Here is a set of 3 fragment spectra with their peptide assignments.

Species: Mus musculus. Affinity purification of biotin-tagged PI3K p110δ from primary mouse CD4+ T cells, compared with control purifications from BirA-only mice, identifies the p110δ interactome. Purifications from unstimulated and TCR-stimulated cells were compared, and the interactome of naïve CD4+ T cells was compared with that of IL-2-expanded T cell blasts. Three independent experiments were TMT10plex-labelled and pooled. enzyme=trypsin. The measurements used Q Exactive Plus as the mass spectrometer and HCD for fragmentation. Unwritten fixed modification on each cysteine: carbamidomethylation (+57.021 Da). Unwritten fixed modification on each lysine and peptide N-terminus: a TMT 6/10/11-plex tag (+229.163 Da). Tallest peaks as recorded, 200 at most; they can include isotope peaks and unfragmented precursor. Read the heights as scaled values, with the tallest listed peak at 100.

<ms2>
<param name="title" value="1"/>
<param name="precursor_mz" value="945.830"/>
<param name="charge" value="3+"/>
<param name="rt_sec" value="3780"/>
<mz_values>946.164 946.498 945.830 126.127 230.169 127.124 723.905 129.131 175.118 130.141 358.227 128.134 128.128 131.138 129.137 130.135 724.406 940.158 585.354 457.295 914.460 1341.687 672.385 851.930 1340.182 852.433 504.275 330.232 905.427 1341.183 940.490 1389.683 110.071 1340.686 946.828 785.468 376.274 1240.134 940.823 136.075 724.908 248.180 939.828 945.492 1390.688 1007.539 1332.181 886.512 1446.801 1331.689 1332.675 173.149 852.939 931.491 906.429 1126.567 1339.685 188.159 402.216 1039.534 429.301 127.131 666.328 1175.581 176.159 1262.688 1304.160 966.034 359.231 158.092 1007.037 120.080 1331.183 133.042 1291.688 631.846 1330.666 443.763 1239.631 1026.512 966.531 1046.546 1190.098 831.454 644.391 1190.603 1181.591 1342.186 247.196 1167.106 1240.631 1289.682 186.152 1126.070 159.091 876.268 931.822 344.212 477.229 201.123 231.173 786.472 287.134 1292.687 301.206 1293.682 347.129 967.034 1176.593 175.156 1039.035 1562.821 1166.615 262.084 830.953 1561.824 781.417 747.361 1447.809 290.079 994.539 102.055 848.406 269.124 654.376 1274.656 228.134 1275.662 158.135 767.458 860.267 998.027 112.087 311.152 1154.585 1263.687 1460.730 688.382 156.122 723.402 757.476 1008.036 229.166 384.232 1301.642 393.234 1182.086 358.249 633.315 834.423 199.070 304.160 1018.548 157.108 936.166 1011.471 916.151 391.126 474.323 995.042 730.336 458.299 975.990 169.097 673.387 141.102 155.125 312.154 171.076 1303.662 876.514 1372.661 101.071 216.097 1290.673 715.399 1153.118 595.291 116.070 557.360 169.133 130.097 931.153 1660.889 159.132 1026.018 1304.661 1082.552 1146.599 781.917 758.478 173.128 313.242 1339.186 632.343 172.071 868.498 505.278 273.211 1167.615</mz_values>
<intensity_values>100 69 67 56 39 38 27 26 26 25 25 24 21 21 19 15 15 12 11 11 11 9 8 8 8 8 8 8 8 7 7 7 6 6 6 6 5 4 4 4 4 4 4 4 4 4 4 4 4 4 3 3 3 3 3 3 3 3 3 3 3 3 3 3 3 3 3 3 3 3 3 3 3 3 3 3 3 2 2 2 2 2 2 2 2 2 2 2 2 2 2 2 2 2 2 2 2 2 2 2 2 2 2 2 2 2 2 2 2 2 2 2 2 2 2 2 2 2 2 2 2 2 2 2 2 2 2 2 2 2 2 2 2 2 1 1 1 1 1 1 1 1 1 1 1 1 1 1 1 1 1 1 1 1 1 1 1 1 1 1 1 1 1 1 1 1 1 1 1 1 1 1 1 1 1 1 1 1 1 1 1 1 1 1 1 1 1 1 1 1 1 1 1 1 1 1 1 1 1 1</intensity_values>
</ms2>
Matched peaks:
* 175.118 = y1 +R
* 304.160 = y2 +E
* 504.275 = y4 +SL
* 633.315 = y5 +E
* 747.361 = y6 +N
* 848.406 = y7 +T
* 905.427 = y8 +G
* 1262.688 = y9 +K
* 631.846 = y9++
* 688.382 = y10++ +L
* 1446.801 = y11 +A
* 723.905 = y11++
* 1561.824 = y12 +D
* 781.417 = y12++
* 1660.889 = y13 +V
* 830.953 = y13++
* 1026.018 = y16++ +TCE
* 1082.552 = y17++ +L
* 1126.070 = y18++ +S
* 1190.098 = y19++ +Q
* 1239.631 = y20++ +V
* 358.227 = b1 +Q
* 457.295 = b2 +V
* 585.354 = b3 +Q
* 672.385 = b4 +S
* 785.468 = b5 +L
* 886.512 = b6 +T
* 1046.546 = b7 +C
* 1175.581 = b8 +E
* 1274.656 = b9 +V
* 1389.683 = b10 +D
* 1460.730 = b11 +A
* 966.034 = b13++ +LK
* 994.539 = b14++ +G
* 1166.615 = b17++ +TNE
* 157.108 = y1-H2O
* 158.092 = y1-NH3
* 287.134 = y2-NH3
* 730.336 = y6-NH3
* 715.399 = y11-NH3++
* 1181.591 = y19-NH3++
* 654.376 = b4-H2O
* 767.458 = b5-H2O
* 868.498 = b6-H2O
* 1372.661 = b10-NH3
* 330.232 = a1
* 429.301 = a2
* 557.360 = a3
* 644.391 = a4
* 757.476 = a5
* 1018.548 = a7
* 939.828 = parent-H2O+++
* 940.158 = parent-NH3+++
* 945.830 = parent+++
* 173.128 = internal-SL-CO
* 201.123 = internal-SL
* 216.097 = internal-QS
* 228.134 = internal-VQ
* 262.084 = internal-TC
* 290.079 = internal-CE
* 391.126 = internal-TCE
* 101.071 = imm(Q)
* 102.055 = imm(E)
* 112.087 = imm(R-NH3)
* 133.042 = imm(C(cam))
* 230.169 = whole tag
* 126.127 = reporter ion
* 127.124 = reporter ion
* 127.131 = reporter ion
* 128.128 = reporter ion
* 128.134 = reporter ion
* 129.131 = reporter ion
* 129.137 = reporter ion
* 130.135 = reporter ion
* 130.141 = reporter ion
* 131.138 = reporter ion
* 231.173 = whole tag isotope
* 359.231 = b1 isotope
* 458.299 = b2 isotope
* 505.278 = y4 isotope
* 632.343 = y9++ isotope
* 673.387 = b4 isotope
* 724.406 = y11++ isotope
* 724.908 = y11++ 2nd isotope
* 758.478 = a5 isotope
* 781.917 = y12++ isotope
* 786.472 = b5 isotope
* 831.454 = y13++ isotope
* 906.429 = y8 isotope
* 940.490 = parent-NH3+++ isotope
* 940.823 = parent-NH3+++ 2nd isotope
* 946.164 = parent+++ isotope
* 946.498 = parent+++ 2nd isotope
* 946.828 = parent+++ 3rd isotope
* 966.531 = b13++ isotope
* 967.034 = b13++ 2nd isotope
* 995.042 = b14++ isotope
* 1126.567 = y18++ isotope
* 1167.106 = b17++ isotope
* 1167.615 = b17++ 2nd isotope
* 1176.593 = b8 isotope
* 1182.086 = y19-NH3++ isotope
* 1190.603 = y19++ isotope
* 1240.134 = y20++ isotope
* 1240.631 = y20++ 2nd isotope
* 1263.687 = y9 isotope
* 1275.662 = b9 isotope
* 1390.688 = b10 isotope
* 1447.809 = y11 isotope
* 1562.821 = y12 isotope
Sequences that fit:
* QVQSLTCEVDALKGTNESLER	confident
Formula: C113[13C]8H205N31[15N]2O42S | Bonds covered: 19 of 20 | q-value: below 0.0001 | Source protein: Vimentin (Vim, P20152) | Location: 322-342 | Precursor neutral mass: 2834.468 Da

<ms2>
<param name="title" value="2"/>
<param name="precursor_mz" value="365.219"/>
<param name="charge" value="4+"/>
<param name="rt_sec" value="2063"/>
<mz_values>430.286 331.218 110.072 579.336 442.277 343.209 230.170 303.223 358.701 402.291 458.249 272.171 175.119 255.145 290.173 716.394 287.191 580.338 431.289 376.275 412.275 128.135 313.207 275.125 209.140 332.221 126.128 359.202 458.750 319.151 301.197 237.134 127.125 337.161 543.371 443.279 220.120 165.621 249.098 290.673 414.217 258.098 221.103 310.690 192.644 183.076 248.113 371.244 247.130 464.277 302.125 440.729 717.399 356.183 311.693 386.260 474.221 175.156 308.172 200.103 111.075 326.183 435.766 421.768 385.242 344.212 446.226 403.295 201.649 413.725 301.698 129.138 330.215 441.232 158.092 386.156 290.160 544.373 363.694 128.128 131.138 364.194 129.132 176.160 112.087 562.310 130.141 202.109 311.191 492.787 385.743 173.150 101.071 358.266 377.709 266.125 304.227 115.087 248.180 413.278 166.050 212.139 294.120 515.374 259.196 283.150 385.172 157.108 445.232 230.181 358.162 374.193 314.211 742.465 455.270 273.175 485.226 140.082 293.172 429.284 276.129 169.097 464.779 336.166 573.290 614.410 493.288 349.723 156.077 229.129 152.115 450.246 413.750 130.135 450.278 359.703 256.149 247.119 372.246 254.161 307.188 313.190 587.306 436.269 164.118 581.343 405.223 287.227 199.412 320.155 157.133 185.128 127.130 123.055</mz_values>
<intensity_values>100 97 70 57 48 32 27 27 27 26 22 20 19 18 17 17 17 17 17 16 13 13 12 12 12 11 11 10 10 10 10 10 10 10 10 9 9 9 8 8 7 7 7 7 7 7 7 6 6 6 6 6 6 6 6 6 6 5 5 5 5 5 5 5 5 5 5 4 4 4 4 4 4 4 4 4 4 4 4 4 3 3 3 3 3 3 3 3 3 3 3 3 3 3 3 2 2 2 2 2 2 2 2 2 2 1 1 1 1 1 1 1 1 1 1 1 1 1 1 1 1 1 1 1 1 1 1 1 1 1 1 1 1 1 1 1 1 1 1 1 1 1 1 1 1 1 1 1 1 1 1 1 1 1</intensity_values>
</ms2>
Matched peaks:
* 175.119 = y1 +R
* 272.171 = y2 +P
* 343.209 = y3 +A
* 442.277 = y4 +V
* 579.336 = y5 +H
* 290.173 = y5++
* 716.394 = y6 +H
* 358.701 = y6++
* 458.249 = y8++ +AQ
* 331.218 = b1 +T
* 430.286 = b2 +V
* 543.371 = b3 +I
* 614.410 = b4 +A
* 742.465 = b5 +Q
* 157.108 = y1-H2O
* 158.092 = y1-NH3
* 254.161 = y2-H2O
* 255.145 = y2-NH3
* 326.183 = y3-NH3
* 562.310 = y5-NH3
* 414.217 = y7-NH3++
* 412.275 = b2-H2O
* 303.223 = a1
* 402.291 = a2
* 515.374 = a3
* 157.133 = internal-IA-CO
* 169.097 = internal-AP
* 185.128 = internal-IA
* 200.103 = internal-AQ
* 209.140 = internal-HV-CO
* 237.134 = internal-HV
* 247.130 = internal-HH-CO
* 266.125 = internal-QH
* 275.125 = internal-HH
* 308.172 = internal-HVA
* 313.190 = internal-IAQ
* 337.161 = internal-AQH
* 374.193 = internal-HHV
* 405.223 = internal-HVAP
* 445.232 = internal-HHVA
* 450.246 = internal-IAQH
* 474.221 = internal-AQHH
* 101.071 = imm(Q)
* 110.072 = imm(H)
* 112.087 = imm(R-NH3)
* 230.170 = whole tag
* 126.128 = reporter ion
* 127.125 = reporter ion
* 127.130 = reporter ion
* 128.128 = reporter ion
* 128.135 = reporter ion
* 129.132 = reporter ion
* 129.138 = reporter ion
* 130.135 = reporter ion
* 130.141 = reporter ion
* 131.138 = reporter ion
* 111.075 = imm(H) isotope
* 256.149 = y2-NH3 isotope
* 273.175 = y2 isotope
* 276.129 = internal-HH isotope
* 290.673 = y5++ isotope
* 304.227 = a1 isotope
* 332.221 = b1 isotope
* 344.212 = y3 isotope
* 359.202 = y6++ isotope
* 359.703 = y6++ 2nd isotope
* 403.295 = a2 isotope
* 413.278 = b2-H2O isotope
* 431.289 = b2 isotope
* 443.279 = y4 isotope
* 458.750 = y8++ isotope
* 544.373 = b3 isotope
* 580.338 = y5 isotope
* 581.343 = y5 2nd isotope
* 717.399 = y6 isotope
Sequences that fit:
* TVIAQHHVAPR	confident
Formula: C62[13C]4H109N20[15N]O16 | Bonds covered: 10 of 10 | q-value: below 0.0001 | Source protein: F-box only protein 50 (Nccrp1, G3X9C2) | Location: 198-208 | Precursor neutral mass: 1456.847 Da

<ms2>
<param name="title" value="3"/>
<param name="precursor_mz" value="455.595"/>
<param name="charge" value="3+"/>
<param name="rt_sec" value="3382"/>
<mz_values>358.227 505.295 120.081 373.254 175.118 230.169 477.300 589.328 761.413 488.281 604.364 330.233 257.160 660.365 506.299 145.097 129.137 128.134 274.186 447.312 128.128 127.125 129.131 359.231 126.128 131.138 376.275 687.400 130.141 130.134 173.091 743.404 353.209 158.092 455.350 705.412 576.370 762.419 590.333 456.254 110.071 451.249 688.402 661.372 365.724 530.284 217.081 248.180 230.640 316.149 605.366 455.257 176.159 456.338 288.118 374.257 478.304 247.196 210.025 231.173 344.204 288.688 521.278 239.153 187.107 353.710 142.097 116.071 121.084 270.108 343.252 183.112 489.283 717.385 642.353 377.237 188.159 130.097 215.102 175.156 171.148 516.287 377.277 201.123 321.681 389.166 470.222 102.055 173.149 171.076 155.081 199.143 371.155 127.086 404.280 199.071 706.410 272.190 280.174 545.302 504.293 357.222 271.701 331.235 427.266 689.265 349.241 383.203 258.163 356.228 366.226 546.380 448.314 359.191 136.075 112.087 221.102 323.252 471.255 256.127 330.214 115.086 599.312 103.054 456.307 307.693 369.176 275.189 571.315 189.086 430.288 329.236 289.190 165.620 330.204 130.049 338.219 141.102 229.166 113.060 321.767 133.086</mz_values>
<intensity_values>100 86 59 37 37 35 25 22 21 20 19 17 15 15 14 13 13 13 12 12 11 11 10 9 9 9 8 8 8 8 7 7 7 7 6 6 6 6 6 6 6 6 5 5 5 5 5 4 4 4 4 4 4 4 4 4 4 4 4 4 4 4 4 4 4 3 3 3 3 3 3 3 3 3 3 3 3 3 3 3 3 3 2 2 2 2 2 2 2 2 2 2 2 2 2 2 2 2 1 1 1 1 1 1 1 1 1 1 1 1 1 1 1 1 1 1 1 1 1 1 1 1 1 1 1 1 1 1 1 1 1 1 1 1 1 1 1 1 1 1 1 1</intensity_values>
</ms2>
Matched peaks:
* 175.118 = y1 +R
* 274.186 = y2 +V
* 373.254 = y3 +V
* 488.281 = y4 +D
* 589.328 = y5 +T
* 660.365 = y6 +A
* 761.413 = y7 +T
* 358.227 = b1 +Q
* 505.295 = b2 +F
* 604.364 = b3 +V
* 705.412 = b4 +T
* 158.092 = y1-NH3
* 257.160 = y2-NH3
* 356.228 = y3-NH3
* 471.255 = y4-NH3
* 571.315 = y5-H2O
* 642.353 = y6-H2O
* 321.681 = y6-H2O++
* 743.404 = y7-H2O
* 687.400 = b4-H2O
* 330.233 = a1
* 477.300 = a2
* 576.370 = a3
* 145.097 = internal-TA-CO
* 155.081 = internal-TA-H2O
* 171.148 = internal-VV-CO
* 173.091 = internal-TA
* 183.112 = internal-VT-H2O
* 187.107 = internal-DV-CO
* 189.086 = internal-TD-CO
* 199.071 = internal-TD-H2O
* 199.143 = internal-VV
* 201.123 = internal-VT
* 215.102 = internal-DV
* 217.081 = internal-TD
* 270.108 = internal-ATD-H2O
* 288.118 = internal-ATD
* 316.149 = internal-TDV
* 389.166 = internal-TATD
* 112.087 = imm(R-NH3)
* 120.081 = imm(F)
* 230.169 = whole tag
* 126.128 = reporter ion
* 127.125 = reporter ion
* 128.128 = reporter ion
* 128.134 = reporter ion
* 129.131 = reporter ion
* 129.137 = reporter ion
* 130.134 = reporter ion
* 130.141 = reporter ion
* 131.138 = reporter ion
* 121.084 = imm(F) isotope
* 231.173 = whole tag isotope
* 258.163 = y2-NH3 isotope
* 275.189 = y2 isotope
* 331.235 = a1 isotope
* 359.231 = b1 isotope
* 374.257 = y3 isotope
* 478.304 = a2 isotope
* 489.283 = y4 isotope
* 506.299 = b2 isotope
* 590.333 = y5 isotope
* 605.366 = b3 isotope
* 661.372 = y6 isotope
* 688.402 = b4-H2O isotope
* 706.410 = b4 isotope
* 762.419 = y7 isotope
Sequences that fit:
* QFVTATDVVR	confident
Formula: C58[13C]4H102N15[15N]O18 | Bonds covered: 9 of 9 | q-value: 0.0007 | Source protein: Plastin-2 (Lcp1, Q61233) | Location: 348-357 | Precursor neutral mass: 1363.763 Da